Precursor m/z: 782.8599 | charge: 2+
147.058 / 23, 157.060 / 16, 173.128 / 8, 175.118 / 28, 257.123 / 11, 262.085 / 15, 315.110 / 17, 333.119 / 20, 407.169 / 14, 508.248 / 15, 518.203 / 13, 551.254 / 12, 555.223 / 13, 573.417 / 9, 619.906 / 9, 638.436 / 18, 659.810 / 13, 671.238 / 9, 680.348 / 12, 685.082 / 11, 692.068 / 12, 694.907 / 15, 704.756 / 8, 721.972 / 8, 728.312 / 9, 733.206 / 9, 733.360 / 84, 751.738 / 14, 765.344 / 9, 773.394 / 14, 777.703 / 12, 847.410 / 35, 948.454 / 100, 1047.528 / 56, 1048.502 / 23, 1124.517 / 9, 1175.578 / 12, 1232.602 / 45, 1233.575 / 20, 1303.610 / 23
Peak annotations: 147.058 is a1, 175.118 is y1, 257.123 is int(AGQ), 262.085 is b2, 315.110 is b3-H2O, 333.119 is b3, 508.248 is y4, 518.203 is b5, 733.360 is y6, 847.410 is y7, 948.454 is y8, 1047.528 is y9, 1175.578 is y10, 1232.602 is y11
Interpretation: C(+71.04)SAGQVTNPQFADR
Reliability: more likely than not
Next best: none in contention

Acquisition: Proteins were proteolysed with trypsin. Mass spectrometer LTQ Orbitrap Elite, fragmentation HCD.